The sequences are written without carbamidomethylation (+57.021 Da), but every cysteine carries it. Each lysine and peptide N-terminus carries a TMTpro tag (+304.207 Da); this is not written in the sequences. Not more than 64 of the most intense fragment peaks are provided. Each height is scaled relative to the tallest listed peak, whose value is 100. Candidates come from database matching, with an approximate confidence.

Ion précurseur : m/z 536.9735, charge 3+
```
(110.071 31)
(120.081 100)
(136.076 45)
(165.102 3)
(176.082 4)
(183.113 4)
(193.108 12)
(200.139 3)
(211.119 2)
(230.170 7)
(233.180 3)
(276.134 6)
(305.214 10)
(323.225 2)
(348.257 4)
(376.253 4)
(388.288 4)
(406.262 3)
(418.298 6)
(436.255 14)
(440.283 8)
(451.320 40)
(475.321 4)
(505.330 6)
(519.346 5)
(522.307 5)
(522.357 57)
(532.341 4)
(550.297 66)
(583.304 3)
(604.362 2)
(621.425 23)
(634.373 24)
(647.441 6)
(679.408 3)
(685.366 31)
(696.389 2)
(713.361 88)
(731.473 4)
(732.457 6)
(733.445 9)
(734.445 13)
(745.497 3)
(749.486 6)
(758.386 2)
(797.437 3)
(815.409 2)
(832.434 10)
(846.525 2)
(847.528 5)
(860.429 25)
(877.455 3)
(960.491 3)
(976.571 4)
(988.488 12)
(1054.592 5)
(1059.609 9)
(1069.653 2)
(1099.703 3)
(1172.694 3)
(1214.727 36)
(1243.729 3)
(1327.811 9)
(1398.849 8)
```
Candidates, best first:
1) MNYFQVAK 0.99
Molecular formula: C62[13C]14H119N13[15N]4O18S | Theoretical neutral mass: 1607.8991 Da | Error: -0.3 ppm | Intensity explained: 68% | Backbone bonds with an ion: 7 of 7 | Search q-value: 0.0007
Identified fragments:
```
(110.071 31) ?
(120.081 100) F immonium
(136.076 45) Y immonium
(165.102 3) ?
(176.082 4) ?
(183.113 4) ?
(193.108 12) ?
(200.139 3) ?
(211.119 2) ?
(230.170 7) ?
(233.180 3) ?
(276.134 6) internal-FQ
(305.214 10) tag ion
(323.225 2) ?
(348.257 4) ?
(376.253 4) ?
(388.288 4) ?
(406.262 3) ?
(418.298 6) ?
(436.255 14) b1
(440.283 8) ?
(451.320 40) y1
(475.321 4) ?
(505.330 6) y2-NH3
(519.346 5) ?
(522.307 5) a2
(522.357 57) y2
(532.341 4) ?
(550.297 66) b2
(583.304 3) ?
(604.362 2) ?
(621.425 23) y3
(634.373 24) ?
(647.441 6) ?
(679.408 3) ?
(685.366 31) a3
(696.389 2) ?
(713.361 88) b3
(731.473 4) y4-H2O
(732.457 6) y4-NH3
(733.445 9) ?
(734.445 13) ?
(745.497 3) ?
(749.486 6) y4
(758.386 2) ?
(797.437 3) ?
(815.409 2) ?
(832.434 10) a4
(846.525 2) ?
(847.528 5) ?
(860.429 25) b4
(877.455 3) ?
(960.491 3) a5
(976.571 4) ?
(988.488 12) b5
(1054.592 5) ?
(1059.609 9) y6
(1069.653 2) ?
(1099.703 3) ?
(1172.694 3) ?
(1214.727 36) ?
(1243.729 3) ?
(1327.811 9) ?
(1398.849 8) ?
```

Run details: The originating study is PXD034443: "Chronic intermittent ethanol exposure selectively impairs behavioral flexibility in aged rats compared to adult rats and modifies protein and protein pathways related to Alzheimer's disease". Sample origin: Rattus norvegicus. Experimental condition: material: hippocampus; time: young adult (8 weeks old at start); tmt mix: ethanol gavage and water gavage rats; fraction: 19. The peptides result from digestion with trypsin. Instrument | Q Exactive HF.